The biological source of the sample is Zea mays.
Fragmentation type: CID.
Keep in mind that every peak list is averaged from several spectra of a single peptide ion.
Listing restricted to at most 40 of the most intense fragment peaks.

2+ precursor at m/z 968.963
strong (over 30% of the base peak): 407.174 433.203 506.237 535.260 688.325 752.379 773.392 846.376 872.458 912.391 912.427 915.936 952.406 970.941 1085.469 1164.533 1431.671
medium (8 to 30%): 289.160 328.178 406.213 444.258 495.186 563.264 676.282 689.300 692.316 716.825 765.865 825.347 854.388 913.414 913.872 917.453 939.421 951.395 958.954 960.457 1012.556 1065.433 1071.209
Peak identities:
ion	m/z
y3	289.160
b3	407.174
y5	433.203
b4	506.237
a5	535.260
b5	563.264
y8	692.316
y17 2+	765.865
b7	773.392
b8	872.458
y11	951.395
parent-NH3 2+	960.457
y12	1065.433
y13	1164.533
y16	1431.671
Interpretation: VFC[+57.0215]VGPLVNDGSSTAGSGGR (fairly high, 90%)
Elemental formula: C80H129N25O29S
Calculated mass: 1935.9109 Da
Intensity explained: 40%
Cleavages seen: 9 of 19